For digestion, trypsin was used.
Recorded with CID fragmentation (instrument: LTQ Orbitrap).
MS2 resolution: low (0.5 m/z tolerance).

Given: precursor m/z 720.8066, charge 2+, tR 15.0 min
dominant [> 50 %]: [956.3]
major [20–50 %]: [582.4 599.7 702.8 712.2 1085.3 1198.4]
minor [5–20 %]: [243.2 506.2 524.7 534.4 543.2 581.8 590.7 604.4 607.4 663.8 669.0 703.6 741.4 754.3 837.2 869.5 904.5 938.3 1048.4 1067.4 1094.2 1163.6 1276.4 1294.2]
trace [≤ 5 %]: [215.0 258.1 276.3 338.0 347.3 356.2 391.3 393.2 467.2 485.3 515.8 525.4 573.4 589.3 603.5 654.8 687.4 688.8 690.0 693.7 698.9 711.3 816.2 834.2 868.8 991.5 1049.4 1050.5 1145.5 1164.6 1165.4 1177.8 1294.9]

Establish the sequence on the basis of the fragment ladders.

In neutral form, the 2+ precursor at m/z 720.8066 has a mass of 1439.599 Da.

Here is the y series, read from the C-terminus and starting from water plus a proton (19.018):
y2 276.3: +257.3 = maybe A + W, or C(+57.02) + P, or E + K/Q, or R + T; order not shown
y3 391.3: +115.0 = D
y4 506.2: +114.9 = D
y5 607.4: +101.2 = T
y6 754.3: +146.9 = maybe F, or M(+15.99)
y7 869.5: +115.2 = D
y8 956.3: +86.8 = S
y9 1085.3: +129.0 = E
y10 1198.4: +113.1 = L/I
Subtract the last y ion from the whole peptide (MH+): 242.2 = maybe E + L/I, or K/Q + N; order not shown

Here is the b series, read from the N-terminus and starting from a proton (1.007):
b2 243.2: +242.2 = maybe E + L/I, or K/Q + N; order not shown
b3 356.2: +113.0 = L/I
b4 485.3: +129.1 = E
b6 687.4: +202.1 = maybe A + M, or D + S, or T + T; order not shown
b7 834.2: +146.8 = maybe F, or M(+15.99)
b9 1050.5: +216.3 = maybe D + T, or E + S; order not shown
b10 1165.4: +114.9 = D
Between the last b ion and the whole peptide (MH+ - H2O): 257.2 = maybe A + W, or C(+57.02) + P, or E + K/Q, or R + T; order not shown

The steps fix [242.2 Da]LESD[146.8 Da]TDD[257.3 Da], where a mass stands for residues that they leave open. Mass does not tell L from I, so L stands for either.

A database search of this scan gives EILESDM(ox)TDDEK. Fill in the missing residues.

- EI: calculated 242.127, observed 242.2
- M(ox): calculated 147.035, observed 146.8
- EK: calculated 257.138, observed 257.3
Peptide mass: 1439.597 Da (calculated).

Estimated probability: 99%
Assigned peaks:
ion	m/z
y2	276.3
y3	391.3
y4	506.2
y5	607.4
y6	754.3
y7	869.5
y8	956.3
y9	1085.3
y9(2+)	543.2
y10	1198.4
y10(2+)	599.7
b2	243.2
b3	356.2
b4	485.3
b6	687.4
b7	834.2
b9	1050.5
b10	1165.4
y2-18	258.1
y5-18	589.3
y8-18	938.3
y9-18	1067.4
y10-18(2+)	590.7
b4-18	467.2
b7-18	816.2
b11-18	1276.4
a2	215.0
p-18(2+)	712.2